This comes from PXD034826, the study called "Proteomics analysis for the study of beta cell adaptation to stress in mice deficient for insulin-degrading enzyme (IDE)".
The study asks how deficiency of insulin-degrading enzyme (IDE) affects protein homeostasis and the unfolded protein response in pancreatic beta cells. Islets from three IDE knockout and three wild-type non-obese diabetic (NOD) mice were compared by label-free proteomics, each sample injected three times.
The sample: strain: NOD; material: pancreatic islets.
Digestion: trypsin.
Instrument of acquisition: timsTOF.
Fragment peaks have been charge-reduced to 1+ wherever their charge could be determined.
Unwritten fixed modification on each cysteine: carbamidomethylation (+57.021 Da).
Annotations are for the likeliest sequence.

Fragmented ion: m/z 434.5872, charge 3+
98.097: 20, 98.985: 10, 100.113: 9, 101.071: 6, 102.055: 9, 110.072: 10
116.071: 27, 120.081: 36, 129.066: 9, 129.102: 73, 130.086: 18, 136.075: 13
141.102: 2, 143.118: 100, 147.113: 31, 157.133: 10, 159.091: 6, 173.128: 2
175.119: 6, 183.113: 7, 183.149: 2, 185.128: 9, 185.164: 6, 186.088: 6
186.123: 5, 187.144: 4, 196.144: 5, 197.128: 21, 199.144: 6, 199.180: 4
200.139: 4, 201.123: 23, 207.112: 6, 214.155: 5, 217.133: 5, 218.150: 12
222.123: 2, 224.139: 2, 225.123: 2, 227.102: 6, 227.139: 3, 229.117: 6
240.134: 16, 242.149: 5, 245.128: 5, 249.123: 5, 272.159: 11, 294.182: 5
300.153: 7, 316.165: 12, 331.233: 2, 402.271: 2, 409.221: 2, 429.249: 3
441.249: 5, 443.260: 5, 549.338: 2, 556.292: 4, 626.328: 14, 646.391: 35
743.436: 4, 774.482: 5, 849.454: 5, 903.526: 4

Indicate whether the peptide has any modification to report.
Modifications to report: none.

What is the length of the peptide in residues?
Residues: 12.

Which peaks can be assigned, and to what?
* 147.113 = y_1 +K
* 218.150 = y_2 +A
* 183.113 = y_3²⁺ +F
* 549.338 = y_5 +LA
* 774.482 = y_7 +PK
* 903.526 = y_8 +E
* 229.117 = b_2 +LD
* 129.102 = y_1-H2O
* 130.086 = y_1-NH3
* 200.139 = y_2-H2O
* 443.260 = y_8-H2O²⁺
* 201.123 = a_2
* 300.153 = VAE internal
* 102.055 = imm E
* 120.081 = imm F

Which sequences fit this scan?
LDVAEPKLAFAK
Probability: 90%
Alternative assignments: LDVAEKPLAFAK 5%

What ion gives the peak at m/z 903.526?
Peak m/z 903.526 -> y_8: the last 8 residues (EPKLAFAK), charge 1+.

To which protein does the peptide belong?
Obscurin (Obscn, A2AAJ9), residues 1590 to 1601.

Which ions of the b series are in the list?
b2.